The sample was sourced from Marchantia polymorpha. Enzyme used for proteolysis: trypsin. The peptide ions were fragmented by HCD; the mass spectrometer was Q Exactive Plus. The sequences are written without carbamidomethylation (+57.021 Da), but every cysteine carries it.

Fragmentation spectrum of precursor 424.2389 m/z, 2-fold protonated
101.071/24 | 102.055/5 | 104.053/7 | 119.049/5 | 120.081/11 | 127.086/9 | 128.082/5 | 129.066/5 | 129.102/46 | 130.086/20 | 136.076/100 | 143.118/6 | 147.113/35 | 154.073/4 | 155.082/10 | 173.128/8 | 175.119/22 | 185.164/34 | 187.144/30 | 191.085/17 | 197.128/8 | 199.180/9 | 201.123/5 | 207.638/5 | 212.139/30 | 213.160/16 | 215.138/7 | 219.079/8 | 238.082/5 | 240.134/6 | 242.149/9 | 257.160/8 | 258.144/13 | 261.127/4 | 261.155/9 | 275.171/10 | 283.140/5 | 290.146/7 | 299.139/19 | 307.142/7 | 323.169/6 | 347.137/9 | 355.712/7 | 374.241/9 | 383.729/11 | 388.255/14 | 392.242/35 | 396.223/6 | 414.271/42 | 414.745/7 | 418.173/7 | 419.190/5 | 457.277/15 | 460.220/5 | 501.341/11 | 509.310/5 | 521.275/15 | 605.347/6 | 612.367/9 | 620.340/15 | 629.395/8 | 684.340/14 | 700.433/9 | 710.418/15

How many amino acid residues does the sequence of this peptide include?
Length: 7 residues.

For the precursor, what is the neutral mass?
846.463 Da [(m/z − 1.00728) × 2].

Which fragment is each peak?
147.113: y(1), 275.171: y(2), 388.255: y(3), 501.341: y(4), 629.395: y(5), 700.433: y(6), 219.079: b(2), 347.137: b(3), 460.220: b(4), 129.102: y(1)-18, 130.086: y(1)-17, 257.160: y(2)-18, 258.144: y(2)-17, 612.367: y(5)-17, 155.082: b(2)-64, 283.140: b(3)-64, 396.223: b(4)-64, 509.310: b(5)-64, 684.340: b(6)-17, 191.085: a(2), 101.071: imm(Q), 104.053: imm(M)

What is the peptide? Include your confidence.
M(+15.99)AQILQK - 0.99

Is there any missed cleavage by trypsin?
No site was missed.

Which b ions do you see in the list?
b2, b3 and b4.

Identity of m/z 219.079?
m/z 219.079 = b(2); the first 2 residues (MA), charge 1+.

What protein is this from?
Probable alanine--tRNA ligase, chloroplastic (AXG93_1864s1150, A0A176WPA5), residues 311 to 317; number of other genes with the same peptide: 1.